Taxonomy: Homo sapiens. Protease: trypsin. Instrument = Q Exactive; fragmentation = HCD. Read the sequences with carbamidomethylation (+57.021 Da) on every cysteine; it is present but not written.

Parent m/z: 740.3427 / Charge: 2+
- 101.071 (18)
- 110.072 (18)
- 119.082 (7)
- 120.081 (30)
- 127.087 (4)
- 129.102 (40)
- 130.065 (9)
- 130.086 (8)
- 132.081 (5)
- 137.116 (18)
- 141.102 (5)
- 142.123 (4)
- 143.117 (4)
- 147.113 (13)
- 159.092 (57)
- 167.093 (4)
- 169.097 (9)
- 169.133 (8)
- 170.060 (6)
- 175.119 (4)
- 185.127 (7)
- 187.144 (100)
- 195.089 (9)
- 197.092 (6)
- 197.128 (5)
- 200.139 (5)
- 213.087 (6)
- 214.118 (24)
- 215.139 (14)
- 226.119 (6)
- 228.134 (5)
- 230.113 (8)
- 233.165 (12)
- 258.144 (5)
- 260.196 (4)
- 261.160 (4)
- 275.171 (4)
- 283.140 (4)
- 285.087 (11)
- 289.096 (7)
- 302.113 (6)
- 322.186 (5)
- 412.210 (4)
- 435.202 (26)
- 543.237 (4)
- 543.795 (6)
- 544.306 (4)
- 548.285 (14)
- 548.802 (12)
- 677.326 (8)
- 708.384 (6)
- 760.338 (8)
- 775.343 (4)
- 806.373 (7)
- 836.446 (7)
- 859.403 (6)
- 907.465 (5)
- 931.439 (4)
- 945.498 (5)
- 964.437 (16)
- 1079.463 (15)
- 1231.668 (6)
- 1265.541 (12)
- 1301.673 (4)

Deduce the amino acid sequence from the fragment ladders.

The precursor's neutral mass is 1478.671 Da, given m/z 740.3427 and charge 2+.

Here is the y series, read from the C-terminus and starting from water plus a proton (19.018):
y1 147.113: +128.095 = K
y2 275.171: +128.058 = Q
y3 435.202: +160.031 = C(+57.02)
y4 548.285: +113.083 = L/I
y5 677.326: +129.041 = E
y6 806.373: +129.047 = E
y8 964.437: +158.064 = maybe A + S, or G + T; order not shown
y9 1079.463: +115.026 = D
y10 1265.541: +186.078 = W
From the final y ion to the whole peptide (MH+): 214.14 = maybe L/I + T; order not shown

Reading, N- to C-terminus: (214.14 Da)WD(158.064 Da)EELCQK (unresolved stretches are given as masses). I and L are not distinguished.

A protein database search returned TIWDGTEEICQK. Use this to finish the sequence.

- TI: calculated 214.132, observed 214.14
- GT: calculated 158.069, observed 158.064
The whole peptide comes to 1478.671 Da, against 1478.671 measured.

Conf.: 99%
Fragment ions: 101.07 Imm-Q; 129.10 y1-18; 130.09 y1-17; 147.11 y1; 159.09 Imm-W; 187.14 a2; 197.13 b2-18; 215.14 b2; 258.14 y2-17; 275.17 y2; 289.10 internal-CQ; 302.11 internal-WD; 435.20 y3; 548.29 y4; 677.33 y5; 806.37 y6; 964.44 y8; 1079.46 y9; 1265.54 y10